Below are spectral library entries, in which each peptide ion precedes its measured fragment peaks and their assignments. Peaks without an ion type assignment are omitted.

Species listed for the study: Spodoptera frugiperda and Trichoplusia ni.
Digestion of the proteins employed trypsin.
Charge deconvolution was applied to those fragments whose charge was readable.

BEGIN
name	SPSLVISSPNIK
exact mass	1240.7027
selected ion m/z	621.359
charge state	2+
#mass/charge,intensity,annotation
129.102,3,y(1)-H2O
147.113,4,y(1)
157.097,23,a(2)
173.129,10,internal SL-CO
185.093,30,b(2)
201.123,10,internal SL
212.103,5,internal PN
254.114,30,b(3)-H2O
260.197,2,y(2)
272.124,27,b(3)
280.165,3,internal PSL-H2O
298.175,8,internal PSL
299.135,3,internal SPN
300.191,4,internal SLV
357.214,12,y(3)-NH3
367.198,25,b(4)-H2O
385.206,17,b(4)
397.244,4,internal PSLV
454.267,3,y(4)-NH3
456.282,14,a(5)
466.266,4,b(5)-H2O
471.293,47,y(4)
484.276,16,b(5)
558.322,18,y(5)
612.349,3,precursor-H2O++
645.357,59,y(6)
740.434,4,y(7)-H2O
758.441,100,y(7)
857.511,82,y(8)
970.596,24,y(9)
1057.627,45,y(10)
END
Reliability: 0.99

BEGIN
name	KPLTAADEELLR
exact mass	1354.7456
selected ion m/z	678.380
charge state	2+
#mass/charge,intensity,annotation
175.119,7,y(1)
183.150,10,internal PL-CO
209.128,3,b(2)-NH3
211.145,7,internal PL
226.155,6,b(2)
312.193,3,internal PLT
321.229,11,b(3)-H2O
322.212,2,b(3)-NH3
339.240,6,b(3)
401.288,2,y(3)
440.286,3,b(4)
511.325,3,b(5)
530.330,4,y(4)
659.374,15,y(5)
669.378,17,precursor-H2O++
669.874,21,precursor-NH3++
697.383,2,b(7)
774.399,8,y(6)
845.438,22,y(7)
916.473,28,y(8)
1017.522,65,y(9)
1068.556,2,b(10)
1130.605,43,y(10)
1209.651,10,y(11)-H2O
1227.661,85,y(11)
1355.757,100,precursor
END
Reliability: 0.99